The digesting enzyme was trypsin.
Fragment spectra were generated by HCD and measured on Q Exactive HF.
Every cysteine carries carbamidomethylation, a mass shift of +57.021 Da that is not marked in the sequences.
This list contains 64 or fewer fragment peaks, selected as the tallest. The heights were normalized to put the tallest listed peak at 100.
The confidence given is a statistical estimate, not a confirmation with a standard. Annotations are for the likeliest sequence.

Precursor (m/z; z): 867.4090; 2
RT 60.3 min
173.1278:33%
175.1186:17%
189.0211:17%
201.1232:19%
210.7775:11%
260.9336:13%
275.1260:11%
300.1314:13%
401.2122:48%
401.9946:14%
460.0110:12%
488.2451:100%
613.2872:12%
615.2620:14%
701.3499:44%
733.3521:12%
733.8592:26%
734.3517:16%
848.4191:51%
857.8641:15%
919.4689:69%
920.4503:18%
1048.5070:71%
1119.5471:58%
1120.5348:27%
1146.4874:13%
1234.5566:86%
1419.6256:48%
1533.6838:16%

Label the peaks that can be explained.
y1+: 175.1186
y3+: 401.2122
y4+: 488.2451
y6+: 701.3499
y7+: 848.4191
y8+: 919.4689
y9+: 1048.5070
y10+: 1119.5471
y11+: 1234.5566
y13+: 1419.6256
y14+: 1533.6838
b2+: 201.1232
b6+: 615.2620
a2+: 173.1278
NGQ internal: 300.1314

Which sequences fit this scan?
SLNGQDAEAFNVSPER
Est. probability: 0.99

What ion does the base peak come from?
The signal at m/z 488.2451 corresponds to y4+, namely the last 4 residues (SPER), charge 1+.

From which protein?
Cadherin-related family member 2 (Cdhr2, E9Q7P9, Mus musculus), residues 407 to 422.

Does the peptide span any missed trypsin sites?
None present.